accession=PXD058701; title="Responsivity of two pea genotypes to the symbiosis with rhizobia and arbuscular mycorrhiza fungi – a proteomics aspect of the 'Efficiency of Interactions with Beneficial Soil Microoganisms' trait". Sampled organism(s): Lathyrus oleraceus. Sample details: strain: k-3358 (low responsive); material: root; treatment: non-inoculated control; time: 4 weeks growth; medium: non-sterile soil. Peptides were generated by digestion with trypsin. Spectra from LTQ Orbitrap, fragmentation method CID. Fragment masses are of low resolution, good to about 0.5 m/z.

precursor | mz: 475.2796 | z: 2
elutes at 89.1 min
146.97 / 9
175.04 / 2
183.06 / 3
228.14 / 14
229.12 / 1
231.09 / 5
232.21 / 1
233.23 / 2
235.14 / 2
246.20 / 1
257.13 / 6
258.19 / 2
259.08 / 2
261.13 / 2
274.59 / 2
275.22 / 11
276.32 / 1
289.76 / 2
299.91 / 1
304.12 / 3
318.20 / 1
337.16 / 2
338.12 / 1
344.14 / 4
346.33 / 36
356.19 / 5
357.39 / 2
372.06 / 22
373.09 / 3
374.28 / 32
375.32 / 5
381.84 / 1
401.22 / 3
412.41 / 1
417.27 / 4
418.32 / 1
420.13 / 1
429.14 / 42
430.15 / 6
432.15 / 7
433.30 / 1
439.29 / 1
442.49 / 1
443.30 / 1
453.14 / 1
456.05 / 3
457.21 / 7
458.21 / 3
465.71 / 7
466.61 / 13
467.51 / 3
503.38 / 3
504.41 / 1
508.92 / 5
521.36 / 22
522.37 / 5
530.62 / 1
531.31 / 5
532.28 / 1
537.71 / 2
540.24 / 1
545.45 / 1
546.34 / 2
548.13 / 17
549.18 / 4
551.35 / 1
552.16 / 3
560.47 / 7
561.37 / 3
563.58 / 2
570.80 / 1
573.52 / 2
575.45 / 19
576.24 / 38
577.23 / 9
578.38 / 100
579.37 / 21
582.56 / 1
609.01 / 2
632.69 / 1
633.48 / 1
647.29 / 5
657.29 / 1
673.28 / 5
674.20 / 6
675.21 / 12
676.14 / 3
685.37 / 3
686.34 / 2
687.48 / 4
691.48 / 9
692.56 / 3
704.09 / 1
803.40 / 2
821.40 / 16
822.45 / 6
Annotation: y1+ at 146.97 | a2+ at 231.09 | b2+ at 259.08 | y2+ at 275.22 | a3+ at 344.14 | y6++ at 346.33 | b3+ at 372.06 | b3+ M+1 at 373.09 | y3+ at 374.28 | y3+ M+1 at 375.32 | a4+ at 401.22 | b4+ at 429.14 | b4+ M+1 at 430.15 | y4+ at 521.36 | y4+ M+1 at 522.37 | b5+ at 576.24 | b5+ M+1 at 577.23 | y5+ at 578.38 | y5+ M+1 at 579.37 | b6+ at 675.21 | b6+ M+1 at 676.14 | y6+ at 691.48 | y6+ M+1 at 692.56 | y7-NH3+ at 821.40 | y7-NH3+ M+1 at 822.45
Assignment: (pyro)-QFLGFVKK (confidence 99%)
Formula: C48H72N10O10
Calculated monoisotopic mass: 948.5433 Da
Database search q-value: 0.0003
Neutral mass: 948.545 Da
Order taken from the database: Q1-F2